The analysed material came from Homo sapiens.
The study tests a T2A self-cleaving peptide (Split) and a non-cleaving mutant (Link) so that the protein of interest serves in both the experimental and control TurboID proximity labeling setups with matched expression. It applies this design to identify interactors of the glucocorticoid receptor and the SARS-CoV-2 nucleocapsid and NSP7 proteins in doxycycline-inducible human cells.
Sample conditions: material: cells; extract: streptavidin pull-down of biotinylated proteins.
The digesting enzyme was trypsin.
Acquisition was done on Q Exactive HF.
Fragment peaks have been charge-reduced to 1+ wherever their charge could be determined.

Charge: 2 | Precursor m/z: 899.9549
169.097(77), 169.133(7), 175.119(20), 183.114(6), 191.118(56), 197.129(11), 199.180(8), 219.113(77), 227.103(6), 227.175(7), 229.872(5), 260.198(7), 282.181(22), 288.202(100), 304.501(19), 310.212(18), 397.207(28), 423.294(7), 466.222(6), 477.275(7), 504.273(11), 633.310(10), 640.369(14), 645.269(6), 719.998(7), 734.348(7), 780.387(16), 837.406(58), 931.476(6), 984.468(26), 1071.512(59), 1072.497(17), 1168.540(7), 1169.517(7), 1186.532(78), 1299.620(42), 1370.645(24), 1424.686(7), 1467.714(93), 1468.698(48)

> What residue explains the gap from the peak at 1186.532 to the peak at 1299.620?
Peak-to-peak difference 113.088; matches leucine or isoleucine (L/I), residue mass 113.084.

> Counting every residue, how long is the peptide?
The peptide has 16 residues.

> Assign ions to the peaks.
175.12 y1; 288.20 y2; 504.27 y4; 633.31 y5; 780.39 y6; 837.41 y7; 984.47 y8; 1071.51 y9; 1186.53 y10; 1299.62 y11; 1370.65 y12; 1467.71 y13; 734.35 y13++; 219.11 b2; 1168.54 y10-H2O; 1169.52 y10-NH3; 191.12 a2; 169.10 internal PA; 282.18 internal IPA; 397.21 internal PAID

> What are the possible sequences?
AFIPAIDSFGFETDLR (99%)

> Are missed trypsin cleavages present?
No.